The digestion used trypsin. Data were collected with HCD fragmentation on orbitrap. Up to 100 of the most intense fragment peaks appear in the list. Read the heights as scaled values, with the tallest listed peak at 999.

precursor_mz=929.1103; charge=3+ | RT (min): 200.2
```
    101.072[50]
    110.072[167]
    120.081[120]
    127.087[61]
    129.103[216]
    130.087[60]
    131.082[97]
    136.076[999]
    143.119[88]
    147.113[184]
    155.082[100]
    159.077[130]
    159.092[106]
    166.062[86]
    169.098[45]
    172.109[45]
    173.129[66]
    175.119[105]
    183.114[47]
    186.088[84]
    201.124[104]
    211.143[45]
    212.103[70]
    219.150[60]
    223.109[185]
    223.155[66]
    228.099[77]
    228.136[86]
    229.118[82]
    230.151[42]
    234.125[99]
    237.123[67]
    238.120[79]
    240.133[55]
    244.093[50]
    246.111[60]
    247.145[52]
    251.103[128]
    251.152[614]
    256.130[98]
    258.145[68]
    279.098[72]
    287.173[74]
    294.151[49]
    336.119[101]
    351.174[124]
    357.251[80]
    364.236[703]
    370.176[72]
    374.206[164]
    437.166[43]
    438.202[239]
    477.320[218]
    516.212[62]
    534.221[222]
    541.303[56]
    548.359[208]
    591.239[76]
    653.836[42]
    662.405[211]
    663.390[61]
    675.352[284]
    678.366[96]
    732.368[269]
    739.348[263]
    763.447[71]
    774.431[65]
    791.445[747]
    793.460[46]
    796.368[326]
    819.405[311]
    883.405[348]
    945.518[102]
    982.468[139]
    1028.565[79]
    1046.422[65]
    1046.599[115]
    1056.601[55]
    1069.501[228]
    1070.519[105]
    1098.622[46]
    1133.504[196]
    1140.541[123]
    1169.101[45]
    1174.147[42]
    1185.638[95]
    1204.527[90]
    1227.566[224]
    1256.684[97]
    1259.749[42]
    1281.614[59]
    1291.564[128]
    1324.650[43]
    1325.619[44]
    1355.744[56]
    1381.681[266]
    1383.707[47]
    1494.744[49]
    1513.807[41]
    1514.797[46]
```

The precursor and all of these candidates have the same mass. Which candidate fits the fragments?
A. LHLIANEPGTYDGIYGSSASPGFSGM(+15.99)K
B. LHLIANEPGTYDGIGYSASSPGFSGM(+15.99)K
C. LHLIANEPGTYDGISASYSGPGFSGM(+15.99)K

C (LHLIANEPGTYDGISASYSGPGFSGM(+15.99)K).

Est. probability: 0.99
Labelled peaks: 110.072 [imm(H)], 120.081 [imm(F)], 127.087 [internal PG-CO], 129.103 [y1-H2O], 130.087 [y1-NH3], 131.082 [internal GT-CO], 136.076 [imm(Y)], 147.113 [y1], 155.082 [internal PG], 159.077 [internal GT], 173.129 [internal IS-CO], 183.114 [internal IS-H2O], 186.088 [internal AN], 201.124 [internal IS], 212.103 [internal GPG], 223.109 [internal SY-CO], 223.155 [a2], 228.099 [internal SAS-H2O], 230.151 [y2-CH4SO], 238.120 [internal PGT-H2O], 240.133 [internal GIS-H2O], 244.093 [internal NE], 246.111 [internal SAS], 251.103 [internal SY], 251.152 [b2], 256.130 [internal PGT], 258.145 [internal GIS], 279.098 [internal YD], 287.173 [y3-CH4SO], 294.151 [y2], 336.119 [internal YDG], 351.174 [y3], 364.236 [b3], 370.176 [y7(2+)], 374.206 [y4-CH4SO], 437.166 [internal GTYD], 438.202 [y4], 477.320 [b4], 534.221 [internal PGTYD], 548.359 [b5], 591.239 [internal PGTYDG], 653.836 [b12-H2O(2+)], 662.405 [b6], 675.352 [y7-CH4SO], 732.368 [y8-CH4SO], 739.348 [y7], 763.447 [a7], 791.445 [b7], 796.368 [y8], 819.405 [y9-CH4SO], 883.405 [y9], 945.518 [b9], 982.468 [y10-CH4SO], 1028.565 [b10-H2O], 1069.501 [y11-CH4SO], 1133.504 [y11], 1140.541 [y12-CH4SO], 1204.527 [y12], 1227.566 [y13-CH4SO], 1291.564 [y13], 1324.650 [b12], 1381.681 [b13], 1494.744 [b14]